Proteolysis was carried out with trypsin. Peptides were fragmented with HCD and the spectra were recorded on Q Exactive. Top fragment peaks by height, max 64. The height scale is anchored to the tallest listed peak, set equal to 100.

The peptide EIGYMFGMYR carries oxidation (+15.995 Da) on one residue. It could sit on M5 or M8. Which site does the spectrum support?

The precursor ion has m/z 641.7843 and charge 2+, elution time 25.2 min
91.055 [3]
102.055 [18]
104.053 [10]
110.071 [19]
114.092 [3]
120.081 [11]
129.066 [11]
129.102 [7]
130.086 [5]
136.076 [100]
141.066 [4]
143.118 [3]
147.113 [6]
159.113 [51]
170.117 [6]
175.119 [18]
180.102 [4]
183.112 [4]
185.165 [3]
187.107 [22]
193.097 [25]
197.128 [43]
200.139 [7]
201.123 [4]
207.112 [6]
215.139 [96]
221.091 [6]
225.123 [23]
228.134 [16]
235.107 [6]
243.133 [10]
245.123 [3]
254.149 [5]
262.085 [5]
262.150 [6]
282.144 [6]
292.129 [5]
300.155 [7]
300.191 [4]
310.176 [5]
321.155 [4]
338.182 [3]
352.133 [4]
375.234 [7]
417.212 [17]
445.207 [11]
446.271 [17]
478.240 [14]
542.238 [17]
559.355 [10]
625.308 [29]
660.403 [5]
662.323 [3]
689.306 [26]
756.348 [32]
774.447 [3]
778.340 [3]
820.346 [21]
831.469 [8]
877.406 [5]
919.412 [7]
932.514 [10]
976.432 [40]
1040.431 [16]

The modification lies on M8, hence EIGYMFGM(ox)YR. The observation of y4 at 542.238 and y5 at 689.306 is consistent with M8 and inconsistent with M5.

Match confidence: confident
Annotation:
a1 102.055
immonium M 104.053
immonium F 120.081
immonium Y 136.076
y1 175.119
internal-GY-CO 193.097
a2 215.139
internal-GY 221.091
b2-H2O 225.123
b2 243.133
b3-H2O 282.144
b3 300.155
y2-NH3 321.155
y2 338.182
internal-GYM 352.133
b4-H2O 445.207
y4-CH4SO 478.240
y4 542.238
y5-CH4SO 625.308
y5 689.306
y6-CH4SO 756.348
y6 820.346
y7-CH4SO 919.412
y8-CH4SO 976.432
y8 1040.431